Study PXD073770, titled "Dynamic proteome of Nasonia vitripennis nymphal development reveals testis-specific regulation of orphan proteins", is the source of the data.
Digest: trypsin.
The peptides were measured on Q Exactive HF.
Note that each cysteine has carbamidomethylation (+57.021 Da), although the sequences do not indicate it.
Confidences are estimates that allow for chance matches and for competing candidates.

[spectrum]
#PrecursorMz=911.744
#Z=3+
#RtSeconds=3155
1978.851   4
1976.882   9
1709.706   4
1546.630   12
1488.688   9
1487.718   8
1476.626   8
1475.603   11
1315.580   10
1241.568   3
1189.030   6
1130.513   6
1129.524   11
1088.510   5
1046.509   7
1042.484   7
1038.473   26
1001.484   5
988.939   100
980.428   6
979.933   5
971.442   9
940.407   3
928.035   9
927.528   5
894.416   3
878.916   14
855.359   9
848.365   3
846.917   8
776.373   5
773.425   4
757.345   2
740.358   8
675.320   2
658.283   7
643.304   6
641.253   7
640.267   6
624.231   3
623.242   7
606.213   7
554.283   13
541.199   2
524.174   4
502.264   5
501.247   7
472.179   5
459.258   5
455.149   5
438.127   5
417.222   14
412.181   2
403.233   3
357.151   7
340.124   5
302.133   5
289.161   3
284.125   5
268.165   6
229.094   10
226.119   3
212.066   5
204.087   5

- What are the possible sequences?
  NNQDSVVPGLYACGESACASVHGANR (confidence 0.99)

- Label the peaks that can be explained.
  212.066 = b2-17 | 229.094 = b2 | 268.165 = internal-PGL | 284.125 = internal-DSV-18 | 289.161 = y2 | 302.133 = internal-DSV | 340.124 = b3-17 | 357.151 = b3 | 417.222 = y4 | 455.149 = b4-17 | 472.179 = b4 | 502.264 = internal-PGLYA | 541.199 = b5-18 | 554.283 = y5 | 640.267 = b6-18 | 641.253 = b6-17 | 658.283 = b6 | 757.345 = b7 | 855.359 = y16^2+ | 940.407 = y18^2+ | 971.442 = y9 | 979.933 = y19-18^2+ | 980.428 = y19-17^2+ | 988.939 = y19^2+ | 1038.473 = y20^2+ | 1042.484 = y10 | 1129.524 = y11 | 1189.030 = y23^2+ | 1241.568 = b12-17 | 1315.580 = y13 | 1475.603 = y14 | 1546.630 = y15 | 1709.706 = y16 | 1976.882 = y19

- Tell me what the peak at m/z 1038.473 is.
  That peak, m/z 1038.473, is y20^2+: the last 20 residues (VPGLYACGESACASVHGANR), charge 2+.

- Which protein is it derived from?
  Succinate dehydrogenase [ubiquinone] flavoprotein subunit, mitochondrial (100119074, A0A7M6UDF0), residues 423 to 448.

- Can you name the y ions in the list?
  y2, y4, y5, y9, y10, y11, y13, y14, y15, y16, y18, y19, y20 and y23.

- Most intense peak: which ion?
  The signal at m/z 988.939 corresponds to y19^2+, namely the last 19 residues (PGLYACGESACASVHGANR), charge 2+.